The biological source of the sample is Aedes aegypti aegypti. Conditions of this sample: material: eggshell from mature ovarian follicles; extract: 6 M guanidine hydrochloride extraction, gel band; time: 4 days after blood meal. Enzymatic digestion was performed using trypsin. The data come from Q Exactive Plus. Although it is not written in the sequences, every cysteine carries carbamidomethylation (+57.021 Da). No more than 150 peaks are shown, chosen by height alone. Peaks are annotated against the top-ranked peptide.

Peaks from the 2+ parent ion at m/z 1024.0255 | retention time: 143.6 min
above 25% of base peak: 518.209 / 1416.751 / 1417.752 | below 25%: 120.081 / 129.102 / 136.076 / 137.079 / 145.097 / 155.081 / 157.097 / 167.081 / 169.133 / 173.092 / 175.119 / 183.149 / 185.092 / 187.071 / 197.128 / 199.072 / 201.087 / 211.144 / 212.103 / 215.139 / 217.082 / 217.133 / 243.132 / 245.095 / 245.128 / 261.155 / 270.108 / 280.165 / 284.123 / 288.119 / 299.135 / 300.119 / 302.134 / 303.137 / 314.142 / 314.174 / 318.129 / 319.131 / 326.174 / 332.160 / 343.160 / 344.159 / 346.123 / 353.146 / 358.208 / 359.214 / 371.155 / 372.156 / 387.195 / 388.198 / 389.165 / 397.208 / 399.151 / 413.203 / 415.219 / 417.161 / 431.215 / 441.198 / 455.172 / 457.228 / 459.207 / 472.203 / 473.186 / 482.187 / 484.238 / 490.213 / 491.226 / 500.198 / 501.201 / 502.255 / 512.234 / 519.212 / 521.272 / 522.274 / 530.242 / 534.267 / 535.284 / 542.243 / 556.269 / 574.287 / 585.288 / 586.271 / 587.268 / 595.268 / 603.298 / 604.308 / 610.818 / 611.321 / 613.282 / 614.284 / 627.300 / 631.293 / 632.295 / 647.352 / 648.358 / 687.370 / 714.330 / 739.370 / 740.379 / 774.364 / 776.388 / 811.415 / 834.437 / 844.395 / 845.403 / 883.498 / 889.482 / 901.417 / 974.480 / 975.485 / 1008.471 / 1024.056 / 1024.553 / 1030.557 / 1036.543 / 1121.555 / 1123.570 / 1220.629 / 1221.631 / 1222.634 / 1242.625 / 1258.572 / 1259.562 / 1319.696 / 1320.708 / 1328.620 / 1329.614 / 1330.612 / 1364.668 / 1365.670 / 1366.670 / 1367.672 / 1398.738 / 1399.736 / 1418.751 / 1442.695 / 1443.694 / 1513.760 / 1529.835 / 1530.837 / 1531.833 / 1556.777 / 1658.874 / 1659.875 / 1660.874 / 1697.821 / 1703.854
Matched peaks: imm(F) 120.081, internal TA-CO 145.097, internal TA-H2O 155.081, internal PS-CO 157.097, internal PS-H2O 167.081, internal PV-CO 169.133, internal TA 173.092, y1 175.119, internal IP-CO 183.149, internal PS 185.092, internal PV 197.128, b2-H2O 199.072, internal AE 201.087, internal IP 211.144, internal EI-CO 215.139, b2 217.082, internal FP-CO 217.133, internal EI 243.132, internal FP 245.128, internal DTA-H2O 270.108, internal TAE-H2O 284.123, internal DTA 288.119, b3-H2O 300.119, internal TAE 302.134, internal TAE isotope 303.137, b3 318.129, b3 isotope 319.131, internal PSF 332.160, b4-H2O 371.155, b4-H2O isotope 372.156, y3 387.195, y3 isotope 388.198, b4 389.165, internal TAEI 415.219, internal DTAE 417.161, a5 490.213, b5-H2O 500.198, b5-H2O isotope 501.201, b5 518.209, b5 isotope 519.212, y4 534.267, internal PSFLE 574.287, a6 603.298, y10++ 610.818, y10++ isotope 611.321, b6-H2O 613.282, b6-H2O isotope 614.284, b6 631.293, b6 isotope 632.295, y5 647.352, y5 isotope 648.358, internal PSFLEL 687.370, y6 776.388, y7 889.482, y8 1036.543, y9 1123.570, y10 1220.629, y10 isotope 1221.631, y10 2nd isotope 1222.634, y11 1319.696, y11 isotope 1320.708, y12-H2O 1398.738, y12-NH3 1399.736, y12 1416.751, y12 isotope 1417.752, y12 2nd isotope 1418.751, y13 1529.835, y13 isotope 1530.837, y13 2nd isotope 1531.833, y14 1658.874, y14 isotope 1659.875, y14 2nd isotope 1660.874
Candidates, best first:
- TDTAEIPVPSFLELFPDR (0.99)
Formula: C94H143N21O30
Mass error: +2.7 ppm
Intensity explained: 78%
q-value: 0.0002